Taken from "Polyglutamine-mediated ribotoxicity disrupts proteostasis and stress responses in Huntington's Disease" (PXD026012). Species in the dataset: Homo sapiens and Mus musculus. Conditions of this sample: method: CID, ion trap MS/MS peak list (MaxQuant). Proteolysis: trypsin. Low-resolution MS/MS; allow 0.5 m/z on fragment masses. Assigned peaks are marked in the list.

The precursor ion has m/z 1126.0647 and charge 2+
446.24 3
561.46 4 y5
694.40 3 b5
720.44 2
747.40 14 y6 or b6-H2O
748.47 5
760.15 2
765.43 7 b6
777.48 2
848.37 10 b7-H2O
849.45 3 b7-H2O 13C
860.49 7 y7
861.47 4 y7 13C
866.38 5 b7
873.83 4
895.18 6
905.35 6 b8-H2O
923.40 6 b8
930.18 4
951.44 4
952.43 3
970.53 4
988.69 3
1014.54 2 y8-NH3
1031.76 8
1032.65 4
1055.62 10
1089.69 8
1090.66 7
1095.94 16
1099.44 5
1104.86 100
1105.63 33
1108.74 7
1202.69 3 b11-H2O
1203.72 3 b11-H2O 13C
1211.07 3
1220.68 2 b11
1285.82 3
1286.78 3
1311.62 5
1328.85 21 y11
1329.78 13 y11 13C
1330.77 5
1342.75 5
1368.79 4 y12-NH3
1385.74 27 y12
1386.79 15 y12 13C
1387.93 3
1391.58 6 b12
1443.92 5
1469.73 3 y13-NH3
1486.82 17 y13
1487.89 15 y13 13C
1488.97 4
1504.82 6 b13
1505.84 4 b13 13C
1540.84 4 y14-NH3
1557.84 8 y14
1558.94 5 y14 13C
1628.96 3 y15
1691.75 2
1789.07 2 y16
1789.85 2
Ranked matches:
1. YWLC[Carbamidomethyl]AATGPSIK[Carbamyl]IWDLEGK, 90%
PTMs: carbamidomethylation on C4 and carbamylation on K12 | Molecular formula: C104H155N25O29S | Precursor error: +0.2 ppm | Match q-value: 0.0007 | Protein: Small ribosomal subunit protein RACK1 (RACK1, P63244) | Location: 246-264 | Protein's organism: Homo sapiens | Residues the ladder does not order: Y1-L3, P9-I11, D15-K19